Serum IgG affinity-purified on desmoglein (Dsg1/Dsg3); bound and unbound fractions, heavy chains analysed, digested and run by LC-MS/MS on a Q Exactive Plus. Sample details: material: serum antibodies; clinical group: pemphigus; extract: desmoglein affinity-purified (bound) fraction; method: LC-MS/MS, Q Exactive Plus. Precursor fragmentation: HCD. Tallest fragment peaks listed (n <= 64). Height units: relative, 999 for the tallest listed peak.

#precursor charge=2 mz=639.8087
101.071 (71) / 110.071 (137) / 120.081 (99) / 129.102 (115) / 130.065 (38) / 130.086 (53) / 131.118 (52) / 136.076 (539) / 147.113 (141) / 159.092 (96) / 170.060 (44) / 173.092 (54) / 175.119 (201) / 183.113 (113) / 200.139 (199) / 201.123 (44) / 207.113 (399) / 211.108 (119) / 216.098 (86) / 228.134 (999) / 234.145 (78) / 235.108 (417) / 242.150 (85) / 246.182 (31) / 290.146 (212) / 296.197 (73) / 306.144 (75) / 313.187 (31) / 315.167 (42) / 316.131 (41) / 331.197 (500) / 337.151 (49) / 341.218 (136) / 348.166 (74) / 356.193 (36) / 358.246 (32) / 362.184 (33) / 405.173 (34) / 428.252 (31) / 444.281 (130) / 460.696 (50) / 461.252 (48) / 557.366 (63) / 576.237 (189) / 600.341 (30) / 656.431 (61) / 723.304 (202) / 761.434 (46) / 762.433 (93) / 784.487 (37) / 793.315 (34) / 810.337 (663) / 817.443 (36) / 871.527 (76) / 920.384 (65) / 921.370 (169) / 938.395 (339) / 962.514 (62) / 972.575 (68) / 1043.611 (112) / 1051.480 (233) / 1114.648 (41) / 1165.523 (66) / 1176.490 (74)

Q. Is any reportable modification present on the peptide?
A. No, none to report.

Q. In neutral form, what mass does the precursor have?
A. With 1.00728 as the proton mass, (m/z − 1.00728) × 2 = 1277.603 Da.

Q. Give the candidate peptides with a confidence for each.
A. INIQSFGNDDR
Confidence: 99%

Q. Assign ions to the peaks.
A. y1+ at 175.119, y2+ at 290.146, y3+ at 405.173, y5+ at 576.237, y6+ at 723.304, y7+ at 810.337, y8+ at 938.395, y9+ at 1051.480, y10+ at 1165.523, b2+ at 228.134, b3+ at 341.218, y7-NH3+ at 793.315, y8-H2O+ at 920.384, y8-NH3+ at 921.370, y8-H2O++ at 460.696, b2-NH3+ at 211.108, a2+ at 200.139, int. SF-CO at 207.113, int. QS at 216.098, int. SF at 235.108, int. IQ at 242.150, int. NIQ at 356.193, imm(Q) at 101.071, imm(F) at 120.081

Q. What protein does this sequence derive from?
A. Desmoglein-1 (DSG1, Q02413), residues 481 to 491.